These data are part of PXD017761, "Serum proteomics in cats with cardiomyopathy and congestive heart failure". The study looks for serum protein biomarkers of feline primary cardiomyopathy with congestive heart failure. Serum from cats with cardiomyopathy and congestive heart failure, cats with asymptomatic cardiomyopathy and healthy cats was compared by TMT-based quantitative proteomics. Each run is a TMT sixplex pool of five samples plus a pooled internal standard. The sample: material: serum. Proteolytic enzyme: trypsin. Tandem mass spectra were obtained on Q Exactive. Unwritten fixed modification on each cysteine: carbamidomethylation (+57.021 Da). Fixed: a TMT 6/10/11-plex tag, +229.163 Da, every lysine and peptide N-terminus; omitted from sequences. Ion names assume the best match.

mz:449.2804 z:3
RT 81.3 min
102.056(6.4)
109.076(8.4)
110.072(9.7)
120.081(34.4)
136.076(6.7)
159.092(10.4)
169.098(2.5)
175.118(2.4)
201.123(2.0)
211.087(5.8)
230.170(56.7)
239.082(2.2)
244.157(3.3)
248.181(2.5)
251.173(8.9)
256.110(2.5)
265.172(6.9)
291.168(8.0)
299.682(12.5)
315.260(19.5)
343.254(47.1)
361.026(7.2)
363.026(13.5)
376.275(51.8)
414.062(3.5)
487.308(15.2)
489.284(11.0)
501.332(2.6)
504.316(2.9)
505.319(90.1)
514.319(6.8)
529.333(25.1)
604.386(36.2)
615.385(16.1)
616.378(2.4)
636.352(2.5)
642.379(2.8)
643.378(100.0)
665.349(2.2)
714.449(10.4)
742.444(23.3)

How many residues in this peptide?
Number of residues: 7.

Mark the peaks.
376.275 y1, 505.319 y2, 604.386 y3, 343.254 b1, 529.333 b2, 643.378 b3, 742.444 b4, 487.308 y2-H2O, 244.157 y2-H2O 2+, 315.260 a1, 615.385 a3, 714.449 a4, 102.056 E immonium, 159.092 W immonium, 230.170 intact tag

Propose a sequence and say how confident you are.
IWNVVEK
Probability: 99%

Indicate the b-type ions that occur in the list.
b1, b2, b3 and b4.